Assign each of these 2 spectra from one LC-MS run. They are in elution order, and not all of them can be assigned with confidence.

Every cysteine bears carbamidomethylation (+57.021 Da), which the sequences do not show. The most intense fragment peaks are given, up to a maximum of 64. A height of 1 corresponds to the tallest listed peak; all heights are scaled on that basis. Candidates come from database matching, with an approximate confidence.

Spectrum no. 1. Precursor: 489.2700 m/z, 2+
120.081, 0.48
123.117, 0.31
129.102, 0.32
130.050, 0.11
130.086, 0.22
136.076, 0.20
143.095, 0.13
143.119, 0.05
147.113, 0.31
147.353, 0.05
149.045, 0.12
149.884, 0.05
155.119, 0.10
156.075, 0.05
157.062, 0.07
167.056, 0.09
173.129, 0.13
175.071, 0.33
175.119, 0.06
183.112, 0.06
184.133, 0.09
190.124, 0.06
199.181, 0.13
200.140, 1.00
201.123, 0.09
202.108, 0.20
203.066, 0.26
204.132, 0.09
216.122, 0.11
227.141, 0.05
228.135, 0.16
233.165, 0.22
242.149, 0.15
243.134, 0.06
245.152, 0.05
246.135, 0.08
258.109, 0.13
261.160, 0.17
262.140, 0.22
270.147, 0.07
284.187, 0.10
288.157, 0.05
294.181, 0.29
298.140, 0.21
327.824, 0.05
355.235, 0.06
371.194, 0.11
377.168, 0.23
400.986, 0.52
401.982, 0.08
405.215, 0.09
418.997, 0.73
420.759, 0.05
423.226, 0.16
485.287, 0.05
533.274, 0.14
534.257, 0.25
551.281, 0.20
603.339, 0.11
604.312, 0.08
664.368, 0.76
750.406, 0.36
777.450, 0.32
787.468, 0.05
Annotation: none made
Proposed peptides: no confident match

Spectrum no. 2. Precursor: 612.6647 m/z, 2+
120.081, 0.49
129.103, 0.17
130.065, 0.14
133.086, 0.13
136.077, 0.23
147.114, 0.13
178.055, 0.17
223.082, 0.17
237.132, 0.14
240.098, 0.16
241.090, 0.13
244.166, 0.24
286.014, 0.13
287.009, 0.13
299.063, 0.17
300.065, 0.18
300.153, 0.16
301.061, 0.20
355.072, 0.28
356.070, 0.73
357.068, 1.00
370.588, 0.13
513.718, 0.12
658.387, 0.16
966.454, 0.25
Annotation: none made
Proposed peptides: not identified

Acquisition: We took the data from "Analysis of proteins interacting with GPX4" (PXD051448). The sample derives from Homo sapiens. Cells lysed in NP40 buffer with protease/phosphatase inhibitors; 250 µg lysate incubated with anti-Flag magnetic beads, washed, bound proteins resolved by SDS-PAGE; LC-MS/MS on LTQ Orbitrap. Sample conditions: strain: HEK293T; material: cell lysate; genotype: overexpression of Flag-GPX4; extract: anti-Flag immunoprecipitation. The protease here was trypsin. Acquisition: HCD on LTQ Orbitrap.